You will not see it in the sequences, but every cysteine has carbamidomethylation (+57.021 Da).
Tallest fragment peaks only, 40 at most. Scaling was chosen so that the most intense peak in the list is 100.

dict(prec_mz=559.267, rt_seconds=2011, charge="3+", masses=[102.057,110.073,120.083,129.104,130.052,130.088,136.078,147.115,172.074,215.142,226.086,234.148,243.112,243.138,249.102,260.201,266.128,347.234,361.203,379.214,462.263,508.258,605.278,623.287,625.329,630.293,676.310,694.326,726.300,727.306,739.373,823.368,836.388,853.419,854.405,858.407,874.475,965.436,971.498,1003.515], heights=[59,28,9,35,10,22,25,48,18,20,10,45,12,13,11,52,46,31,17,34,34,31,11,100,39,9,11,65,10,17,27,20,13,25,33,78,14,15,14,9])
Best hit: HQLEDAENNYDLSK (high)
Mods: none
Chemical formula: C70H106N20O28
Theoretical neutral mass: 1674.7485 Da
Cleavages seen: 12 of 13
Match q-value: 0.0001
Neutral mass: 1674.779 Da
Peak assignments: 102.057 immonium E; 110.073 immonium H; 129.104 y1-H2O; 130.088 y1-NH3; 136.078 immonium Y; 147.115 y1; 215.142 int LE-CO; 234.148 y2; 243.138 int LE; 249.102 b2-NH3; 266.128 b2; 347.234 y3; 361.203 b3-H2O; 379.214 b3; 462.263 y4; 508.258 b4; 605.278 b5-H2O; 623.287 b5; 625.329 y5; 676.310 b6-H2O; 694.326 b6; 739.373 y6; 823.368 b7; 836.388 y7-NH3; 853.419 y7; 965.436 y8-NH3

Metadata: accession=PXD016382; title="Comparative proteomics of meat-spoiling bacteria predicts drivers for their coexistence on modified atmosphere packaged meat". Sample details: material: bacterial cells; medium: meat simulation medium; time: exponential growth phase. The sample was digested using trypsin. Tandem mass spectra were obtained on Q Exactive HF-X by means of HCD fragmentation.